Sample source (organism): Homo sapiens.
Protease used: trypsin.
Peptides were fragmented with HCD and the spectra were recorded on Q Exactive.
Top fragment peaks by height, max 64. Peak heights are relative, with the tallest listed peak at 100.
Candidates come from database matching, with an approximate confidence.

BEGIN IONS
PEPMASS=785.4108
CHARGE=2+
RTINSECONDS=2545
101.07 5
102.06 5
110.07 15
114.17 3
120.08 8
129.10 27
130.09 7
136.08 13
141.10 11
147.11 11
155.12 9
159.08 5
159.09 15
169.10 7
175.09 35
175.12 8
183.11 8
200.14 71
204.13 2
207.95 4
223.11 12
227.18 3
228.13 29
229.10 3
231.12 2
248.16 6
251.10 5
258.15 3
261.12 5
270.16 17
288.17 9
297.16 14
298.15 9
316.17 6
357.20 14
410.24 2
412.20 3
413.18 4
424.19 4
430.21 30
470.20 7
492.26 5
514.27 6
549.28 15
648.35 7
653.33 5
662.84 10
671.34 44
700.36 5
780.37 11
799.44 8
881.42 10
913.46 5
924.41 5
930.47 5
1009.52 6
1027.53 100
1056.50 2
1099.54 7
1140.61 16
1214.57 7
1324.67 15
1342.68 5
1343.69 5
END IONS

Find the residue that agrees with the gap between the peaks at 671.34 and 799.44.
The match is lysine (K): gap 128.10, residue mass 128.09.

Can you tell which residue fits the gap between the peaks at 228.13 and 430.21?
Between the peaks lies a gap of 202.08, matching tryptophan (W) with oxidation, for which the residue mass is 202.07.

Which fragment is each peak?
147.11 [y1], 248.16 [y2], 671.34 [y5], 799.44 [y6], 930.47 [y7], 1027.53 [y8], 514.27 [y8++], 1140.61 [y9], 1342.68 [y10], 228.13 [b2], 430.21 [b3], 129.10 [y1-H2O], 130.09 [y1-NH3], 653.33 [y5-H2O], 1009.52 [y8-H2O], 1324.67 [y10-H2O], 662.84 [y10-H2O++], 412.20 [b3-H2O], 413.18 [b3-NH3], 200.14 [a2], 229.10 [internal-PM], 261.12 [internal-PY], 288.17 [internal-IW[+15.9949]-CO], 316.17 [internal-IW[+15.9949]], 357.20 [internal-PMK], 424.19 [internal-PYY], 780.37 [internal-PMKPYY], 136.08 [imm Y], 159.09 [imm W], 1343.69 [y10 isotope]

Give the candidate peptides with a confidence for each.
NIW[+15.9949]IPMKPYYTK
ID confidence: good

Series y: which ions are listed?
y1, y2, y5, y6, y7, y8, y9 and y10.

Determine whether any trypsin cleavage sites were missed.
No site was missed.